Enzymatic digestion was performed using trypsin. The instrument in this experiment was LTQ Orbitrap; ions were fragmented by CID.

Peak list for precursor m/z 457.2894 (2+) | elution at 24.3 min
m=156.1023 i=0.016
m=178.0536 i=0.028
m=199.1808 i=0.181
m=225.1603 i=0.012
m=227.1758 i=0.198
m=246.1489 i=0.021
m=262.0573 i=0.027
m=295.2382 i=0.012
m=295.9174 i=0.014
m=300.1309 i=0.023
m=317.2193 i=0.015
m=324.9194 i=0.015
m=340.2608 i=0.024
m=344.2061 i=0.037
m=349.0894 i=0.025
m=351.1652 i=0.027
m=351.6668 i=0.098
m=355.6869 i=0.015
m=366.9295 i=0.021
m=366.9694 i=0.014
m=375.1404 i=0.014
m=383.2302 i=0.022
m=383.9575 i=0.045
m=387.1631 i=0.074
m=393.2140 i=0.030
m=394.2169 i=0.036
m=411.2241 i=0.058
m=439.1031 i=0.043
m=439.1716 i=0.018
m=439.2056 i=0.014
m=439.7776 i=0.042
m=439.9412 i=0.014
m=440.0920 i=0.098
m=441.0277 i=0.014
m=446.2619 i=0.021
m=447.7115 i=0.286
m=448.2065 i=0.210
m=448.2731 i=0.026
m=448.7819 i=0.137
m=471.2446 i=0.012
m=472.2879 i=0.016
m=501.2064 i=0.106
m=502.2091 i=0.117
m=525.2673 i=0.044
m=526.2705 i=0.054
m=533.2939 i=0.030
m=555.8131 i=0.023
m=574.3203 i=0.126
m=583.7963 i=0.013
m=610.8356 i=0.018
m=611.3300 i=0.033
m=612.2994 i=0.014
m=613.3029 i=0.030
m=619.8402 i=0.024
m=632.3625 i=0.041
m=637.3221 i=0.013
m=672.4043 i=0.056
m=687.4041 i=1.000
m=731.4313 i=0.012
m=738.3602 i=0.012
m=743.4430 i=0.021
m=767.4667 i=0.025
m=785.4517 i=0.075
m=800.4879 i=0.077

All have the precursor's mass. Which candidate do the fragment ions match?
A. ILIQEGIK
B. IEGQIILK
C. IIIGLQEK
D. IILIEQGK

(A)

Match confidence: 99%
Explained peaks: y3 = 317.2193, y4 = 446.2619, y5 = 574.3203, y6 = 687.4041, y6++ = 344.2061, y7 = 800.4879, b2 = 227.1758, b3 = 340.2608, b7 = 767.4667, a2 = 199.1808, parent-NH3++ = 448.7819